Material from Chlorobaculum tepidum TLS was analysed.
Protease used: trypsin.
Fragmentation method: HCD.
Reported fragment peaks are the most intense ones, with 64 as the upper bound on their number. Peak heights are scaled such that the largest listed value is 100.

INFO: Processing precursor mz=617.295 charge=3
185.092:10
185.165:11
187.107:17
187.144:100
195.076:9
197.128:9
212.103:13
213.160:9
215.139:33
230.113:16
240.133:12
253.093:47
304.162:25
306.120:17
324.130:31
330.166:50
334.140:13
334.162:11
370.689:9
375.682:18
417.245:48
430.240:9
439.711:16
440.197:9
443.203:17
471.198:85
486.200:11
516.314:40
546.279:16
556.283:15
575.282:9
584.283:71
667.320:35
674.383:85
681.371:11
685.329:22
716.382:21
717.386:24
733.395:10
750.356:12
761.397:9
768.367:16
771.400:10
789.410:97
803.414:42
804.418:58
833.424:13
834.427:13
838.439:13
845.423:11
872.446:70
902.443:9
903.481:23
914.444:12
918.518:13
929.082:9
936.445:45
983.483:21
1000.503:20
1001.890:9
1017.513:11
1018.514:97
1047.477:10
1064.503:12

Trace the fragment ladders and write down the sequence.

The precursor ion at m/z 617.295 carries charge 3+, so its neutral mass is 1848.863 Da.

Reading from the C-terminal end, the y series starts at water plus a proton (19.018):
y2 304.162: +285.144 = a gap that may be E + R, or V + W (this step gives no order)
y3 417.245: +113.083 = L/I
y4 516.314: +99.069 = V
y6 674.383: +158.069 = a gap that may be A + S, or G + T (this step gives no order)
y7 789.410: +115.027 = D
y8 936.445: +147.035 = M(+15.99)
y9 1064.503: +128.058 = Q
Between the last y ion and the whole peptide (MH+): 785.37 = a gap, not read here

b series, reading in from the N-terminus, initial value a proton (1.007):
b2 253.093: +252.086 = a gap that may be D + H (this step gives no order)
b3 324.130: +71.037 = A
b4 471.198: +147.068 = F
b5 584.283: +113.085 = L/I
b6 685.329: +101.046 = T
b8 914.444: +229.115 = a gap that may be Q + T (this step gives no order)

b 685.329 plus y 1064.503 differs from the neutral mass plus two protons by 101.05 = T

Result: [252.086 Da]AFLTTQM[Oxidation]D[158.069 Da]VL[285.144 Da], incomplete where a mass is shown. Each L may be isoleucine.

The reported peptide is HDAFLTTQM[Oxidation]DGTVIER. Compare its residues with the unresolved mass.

252.086 = HD (calculated 252.086)
158.069 = GT (calculated 158.069)
285.144 = ER (calculated 285.144)
Peptide mass: 1848.868 Da (calculated).

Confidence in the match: 0.99
Peak assignments: 304.162 [y2], 417.245 [y3], 516.314 [y4], 674.383 [y6], 789.410 [y7], 936.445 [y8], 1064.503 [y9], 253.093 [b2], 324.130 [b3], 471.198 [b4], 584.283 [b5], 685.329 [b6], 914.444 [b8], 771.400 [y7-H2O], 872.446 [y8-CH4SO], 1000.503 [y9-CH4SO], 1047.477 [y9-NH3], 306.120 [b3-H2O], 667.320 [b6-H2O], 334.162 [b6-H2O++], 768.367 [b7-H2O], 443.203 [a4], 185.165 [int(VI-CO)], 187.144 [int(LT-CO)], 197.128 [int(LT-H2O)], 212.103 [int(TQ-H2O)], 213.160 [int(VI)], 215.139 [int(LT)], 230.113 [int(TQ)], 334.140 [int(DAF)]